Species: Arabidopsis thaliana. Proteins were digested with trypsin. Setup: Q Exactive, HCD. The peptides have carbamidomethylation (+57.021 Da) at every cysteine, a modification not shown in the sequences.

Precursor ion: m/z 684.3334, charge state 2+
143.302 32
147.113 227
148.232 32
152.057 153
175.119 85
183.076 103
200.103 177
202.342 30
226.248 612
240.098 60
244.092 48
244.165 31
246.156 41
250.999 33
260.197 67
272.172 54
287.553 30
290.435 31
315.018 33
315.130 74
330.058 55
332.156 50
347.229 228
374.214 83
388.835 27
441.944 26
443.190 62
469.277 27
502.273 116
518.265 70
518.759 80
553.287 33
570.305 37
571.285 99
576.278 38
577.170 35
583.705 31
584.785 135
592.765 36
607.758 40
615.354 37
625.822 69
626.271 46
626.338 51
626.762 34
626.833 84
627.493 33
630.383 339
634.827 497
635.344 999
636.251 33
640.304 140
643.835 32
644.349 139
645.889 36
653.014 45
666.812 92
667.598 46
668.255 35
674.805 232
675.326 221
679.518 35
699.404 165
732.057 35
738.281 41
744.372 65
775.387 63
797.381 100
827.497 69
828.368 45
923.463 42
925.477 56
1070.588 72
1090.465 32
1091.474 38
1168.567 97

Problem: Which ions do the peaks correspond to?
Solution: 635.344: prec-H3PO4++, 630.383: y6, 347.229: y3, 147.113: y1, 675.326: prec-H2O++, 200.103: b2, 699.404: y7-H3PO4, 640.304: b6-H3PO4, 584.785: y10++, 183.076: b2-NH3, 797.381: y7, 571.285: b5, 1168.567: y10, 518.759: y9-NH3++, 315.130: b3, 1070.588: y10-H3PO4, 518.265: y9-H2O++, 827.497: y8-H3PO4, 260.197: y2, 443.190: b4, 925.477: y8, 244.092: internal QD, 923.463: b9-H3PO4, 738.281: b6, 1091.474: b10-H2O 13C, 576.278: y10-NH3++, 1090.465: b10-H2O

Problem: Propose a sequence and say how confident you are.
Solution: AQDQKS(+79.97)PSVSIK, probability 99%

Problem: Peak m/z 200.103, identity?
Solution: For m/z 200.103, the assignment is b2: the first 2 residues (AQ), charge 1+.

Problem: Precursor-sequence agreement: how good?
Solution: The mass error is +2.1 ppm, as the calculated m/z is 684.3320.

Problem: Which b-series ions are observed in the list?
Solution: b2, b3, b4, b5 and b6.

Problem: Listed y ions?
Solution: y1, y2, y3, y6, y7, y8 and y10.